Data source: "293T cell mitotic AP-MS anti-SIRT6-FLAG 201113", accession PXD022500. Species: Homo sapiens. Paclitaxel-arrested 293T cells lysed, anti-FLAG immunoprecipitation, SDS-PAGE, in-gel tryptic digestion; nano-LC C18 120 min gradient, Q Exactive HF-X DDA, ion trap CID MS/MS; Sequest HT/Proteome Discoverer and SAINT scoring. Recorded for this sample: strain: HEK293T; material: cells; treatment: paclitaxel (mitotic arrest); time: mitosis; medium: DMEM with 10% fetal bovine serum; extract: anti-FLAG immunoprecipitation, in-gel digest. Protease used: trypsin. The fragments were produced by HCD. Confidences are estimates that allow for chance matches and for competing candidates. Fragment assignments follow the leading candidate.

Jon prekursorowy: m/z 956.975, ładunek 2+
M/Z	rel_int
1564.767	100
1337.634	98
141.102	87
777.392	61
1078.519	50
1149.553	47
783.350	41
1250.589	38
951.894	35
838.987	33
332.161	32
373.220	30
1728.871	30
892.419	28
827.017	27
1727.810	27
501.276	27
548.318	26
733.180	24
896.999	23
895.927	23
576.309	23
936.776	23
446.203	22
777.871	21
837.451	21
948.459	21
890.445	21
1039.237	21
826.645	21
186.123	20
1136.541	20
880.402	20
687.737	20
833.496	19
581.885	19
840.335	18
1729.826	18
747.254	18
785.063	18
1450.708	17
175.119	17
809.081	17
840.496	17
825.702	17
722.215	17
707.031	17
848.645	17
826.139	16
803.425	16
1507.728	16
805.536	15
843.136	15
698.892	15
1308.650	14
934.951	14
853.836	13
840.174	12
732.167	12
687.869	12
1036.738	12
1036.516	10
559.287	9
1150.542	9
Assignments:
175.119  y1 +R
373.220  y3 +PT
501.276  y4 +Q
777.392  y6 +FE
892.419  y7 +D
1078.519  y9 +SV
1149.553  y10 +A
1250.589  y11 +T
1337.634  y12 +S
1450.708  y13 +I
1507.728  y14 +G
1564.767  y15 +G
1727.810  y16 +Y
186.123  b1 +[Carbamidomethyl]-K
576.309  b5
1136.541  b11
332.161  b2-NH3
446.203  b4-NH3
559.287  b5-NH3
548.318  a5
948.459  p-NH3²⁺
Putative peptide: [Carbamidomethyl]-KYGGISTASVDFEQPTR (confidence 0.65); or K[Carbamidomethyl]YGGISTASVDFEQPTR (confidence 0.20)
Same sequence; the site is what is uncertain.
Protein match: RNA-binding protein 10 (RBM10, P98175)
Neutral mass: 1911.935 Da